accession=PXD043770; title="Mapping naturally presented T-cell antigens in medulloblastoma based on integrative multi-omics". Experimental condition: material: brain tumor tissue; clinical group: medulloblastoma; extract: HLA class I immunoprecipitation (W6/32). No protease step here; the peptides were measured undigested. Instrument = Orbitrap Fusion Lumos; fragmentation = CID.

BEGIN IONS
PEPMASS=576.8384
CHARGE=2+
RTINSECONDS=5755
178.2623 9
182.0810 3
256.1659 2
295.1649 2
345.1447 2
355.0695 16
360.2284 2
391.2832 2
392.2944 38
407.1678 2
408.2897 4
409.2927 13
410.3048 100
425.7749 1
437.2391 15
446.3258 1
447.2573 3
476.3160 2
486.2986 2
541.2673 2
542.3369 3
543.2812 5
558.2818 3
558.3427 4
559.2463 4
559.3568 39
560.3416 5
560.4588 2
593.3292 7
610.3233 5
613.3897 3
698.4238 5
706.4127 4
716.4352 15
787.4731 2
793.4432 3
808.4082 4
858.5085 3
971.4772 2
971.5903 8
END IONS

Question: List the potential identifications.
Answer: FVLSLGVAALY
Confidence: very strong

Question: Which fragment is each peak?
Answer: 182.0810 is y1; 256.1659 is AAL internal; 295.1649 is y2; 360.2284 is b3; 437.2391 is y4; 447.2573 is b4; 542.3369 is b5-H2O; 560.3416 is b5; 593.3292 is y6; 698.4238 is b7-H2O; 706.4127 is y7; 716.4352 is b7; 787.4731 is b8; 793.4432 is y8; 858.5085 is b9; 971.5903 is b10